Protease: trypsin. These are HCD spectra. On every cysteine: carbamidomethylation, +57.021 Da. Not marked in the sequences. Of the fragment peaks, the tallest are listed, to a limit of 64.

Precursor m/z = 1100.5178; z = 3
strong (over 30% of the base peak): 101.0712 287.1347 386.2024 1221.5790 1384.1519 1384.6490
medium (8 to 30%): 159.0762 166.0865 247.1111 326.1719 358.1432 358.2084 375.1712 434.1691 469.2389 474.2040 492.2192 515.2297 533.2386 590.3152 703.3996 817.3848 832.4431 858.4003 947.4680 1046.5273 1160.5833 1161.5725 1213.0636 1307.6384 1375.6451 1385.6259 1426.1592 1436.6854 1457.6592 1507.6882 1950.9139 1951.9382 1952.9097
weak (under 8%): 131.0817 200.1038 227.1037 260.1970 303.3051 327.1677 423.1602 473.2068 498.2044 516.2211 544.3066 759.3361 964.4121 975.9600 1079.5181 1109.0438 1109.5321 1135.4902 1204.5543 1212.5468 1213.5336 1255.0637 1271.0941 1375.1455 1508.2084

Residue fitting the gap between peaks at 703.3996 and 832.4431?
Taking the difference yields 129.0435, in agreement with glutamate (E), residue mass 129.0426.

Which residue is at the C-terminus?
Lysine, symbol K.

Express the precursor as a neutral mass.
Mass (neutral) 3298.532 Da, computed as (m/z − 1.00728) × 3.

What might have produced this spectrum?
SAQVM[+15.9949]PEVPQHEPSTTQEFNVDELSNELK (almost certain, 99%)

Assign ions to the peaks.
101.0712 Imm-Q | 131.0817 a2 | 159.0762 b2 | 200.1038 internal AQ | 227.1037 internal PE | 247.1111 internal VM[+15.9949] | 260.1970 y2 | 287.1347 b3 | 326.1719 internal PEV | 358.2084 a4 | 375.1712 internal QVM[+15.9949] | 386.2024 b4 | 469.2389 b5-CH4SO | 473.2068 internal VM[+15.9949]PE | 492.2192 internal PQHE | 515.2297 b5-H2O | 516.2211 b5-NH3 | 533.2386 b5 | 590.3152 y5 | 703.3996 y6 | 759.3361 b7 | 832.4431 y7 | 858.4003 b8 | 947.4680 y8 | 975.9600 y17++ | 1046.5273 y9 | 1160.5833 y10 | 1213.0636 y21-NH3++ | 1221.5790 y21++ | 1271.0941 y22++ | 1307.6384 y11 | 1375.1455 y24-H2O++ | 1375.6451 y24-NH3++ | 1384.1519 y24++ | 1384.6490 y24++ 13C | 1436.6854 y12 | 1457.6592 y25++ | 1950.9139 y17